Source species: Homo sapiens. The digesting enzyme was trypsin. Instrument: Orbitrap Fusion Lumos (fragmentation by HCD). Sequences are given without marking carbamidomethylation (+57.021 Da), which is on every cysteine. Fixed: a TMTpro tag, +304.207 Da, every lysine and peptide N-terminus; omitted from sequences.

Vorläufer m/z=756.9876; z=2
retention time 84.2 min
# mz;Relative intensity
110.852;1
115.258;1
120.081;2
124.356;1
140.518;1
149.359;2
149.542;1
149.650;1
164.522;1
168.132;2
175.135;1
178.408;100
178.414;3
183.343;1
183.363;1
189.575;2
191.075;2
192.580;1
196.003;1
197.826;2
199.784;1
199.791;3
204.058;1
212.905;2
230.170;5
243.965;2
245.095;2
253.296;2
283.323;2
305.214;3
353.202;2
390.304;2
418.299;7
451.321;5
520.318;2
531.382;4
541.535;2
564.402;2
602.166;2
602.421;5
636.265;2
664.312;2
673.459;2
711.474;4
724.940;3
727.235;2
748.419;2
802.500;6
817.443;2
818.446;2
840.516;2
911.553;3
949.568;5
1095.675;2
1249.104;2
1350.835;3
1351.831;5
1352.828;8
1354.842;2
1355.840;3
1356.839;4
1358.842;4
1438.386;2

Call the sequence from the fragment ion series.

Precursor record: m/z 756.9876 | charge 2+ | neutral mass 1511.961 Da.

For the y series, read from the C-terminus and start from water plus a proton (19.018):
y1 451.321: +432.303 = K(+304.21)
y2 564.402: +113.081 = L/I
y3 711.474: +147.072 = F
y4 840.516: +129.042 = E
y5 911.553: +71.037 = A
y7 1095.675: +184.122 = possibly A + L/I
Last y -> MH+ (whole peptide): 417.29 = L/I with the terminal +304.21

The b series is read from the N-terminus and starts from a proton (1.007):
b1 418.299: +417.292 = L/I with the terminal +304.21
b2 531.382: +113.083 = L/I
b3 602.421: +71.039 = A
b4 673.459: +71.038 = A
b5 802.500: +129.041 = E
b6 949.568: +147.068 = F
How far from the last b ion to MH+ minus water? 545.39 = possibly K(+304.21) + L/I

The spectrum is assigned to LLAAEFLK, calculated mass 1511.957 Da. Caveat: nothing in these steps tells L from I.

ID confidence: high
What each peak is:
451.321,y1
564.402,y2
711.474,y3
840.516,y4
911.553,y5
1095.675,y7
418.299,b1
531.382,b2
602.421,b3
673.459,b4
802.500,b5
949.568,b6
390.304,a1
120.081,imm(F)
305.214,cleaved tag